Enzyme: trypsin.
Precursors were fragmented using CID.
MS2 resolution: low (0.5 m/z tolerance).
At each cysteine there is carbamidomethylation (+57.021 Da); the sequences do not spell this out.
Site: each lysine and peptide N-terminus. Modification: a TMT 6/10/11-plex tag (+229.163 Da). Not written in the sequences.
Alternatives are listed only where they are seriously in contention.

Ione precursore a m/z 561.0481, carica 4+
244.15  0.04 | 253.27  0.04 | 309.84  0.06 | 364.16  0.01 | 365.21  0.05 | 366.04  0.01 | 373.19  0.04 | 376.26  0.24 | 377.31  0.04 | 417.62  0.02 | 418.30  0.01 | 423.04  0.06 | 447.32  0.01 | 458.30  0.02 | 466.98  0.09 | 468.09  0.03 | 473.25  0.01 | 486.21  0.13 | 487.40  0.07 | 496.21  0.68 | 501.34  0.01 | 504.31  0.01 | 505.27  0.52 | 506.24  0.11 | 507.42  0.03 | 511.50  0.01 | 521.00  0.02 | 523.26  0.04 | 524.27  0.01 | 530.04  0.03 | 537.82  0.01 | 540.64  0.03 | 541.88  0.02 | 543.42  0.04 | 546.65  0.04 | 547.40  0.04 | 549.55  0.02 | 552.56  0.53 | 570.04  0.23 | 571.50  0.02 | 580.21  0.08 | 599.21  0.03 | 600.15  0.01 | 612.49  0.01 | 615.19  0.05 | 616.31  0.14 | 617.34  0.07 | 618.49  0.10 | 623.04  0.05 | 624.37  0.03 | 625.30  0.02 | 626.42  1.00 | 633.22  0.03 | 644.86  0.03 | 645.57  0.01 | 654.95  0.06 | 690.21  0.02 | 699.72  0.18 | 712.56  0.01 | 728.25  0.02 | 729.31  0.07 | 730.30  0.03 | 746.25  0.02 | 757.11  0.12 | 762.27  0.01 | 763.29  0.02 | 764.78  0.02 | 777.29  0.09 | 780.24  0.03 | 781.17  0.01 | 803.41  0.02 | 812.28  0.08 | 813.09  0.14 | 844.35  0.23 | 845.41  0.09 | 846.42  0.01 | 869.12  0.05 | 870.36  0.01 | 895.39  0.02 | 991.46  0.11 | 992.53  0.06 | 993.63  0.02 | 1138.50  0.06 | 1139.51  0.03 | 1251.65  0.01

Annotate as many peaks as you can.
y1 +K (376.26), y2 +E (505.27), y2²⁺ (253.27), y3 +I (618.49), y3²⁺ (309.84), y8²⁺ (552.56), y10²⁺ +FF (699.72), y11²⁺ +D (757.11), b4 (616.31), b5 +L (729.31), b6 +D (844.35), b7 +F (991.46), b8 +F (1138.50), b8²⁺ (570.04), b9 +I (1251.65), b9²⁺ (626.42), b10²⁺ +G (654.95), b12²⁺ +DE (777.29), b13²⁺ +A (812.28), b14²⁺ +I (869.12), b7²⁺ or y7²⁺ (496.21), y1 iso1 (377.31), y2 iso1 (506.24), b4 iso1 (617.34), b5 iso1 (730.30), b6 iso1 (845.41), b7 iso1 (992.53), b8 iso1 (1139.51)

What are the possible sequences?
GVDDLDFFIGDEAIEK, 99%

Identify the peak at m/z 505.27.
m/z 505.27: y2, the last 2 residues (EK), charge 1+.

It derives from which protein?
Actin-related protein 3 (ACTR3, P61158), residues 54 to 69.

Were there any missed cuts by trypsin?
There are none.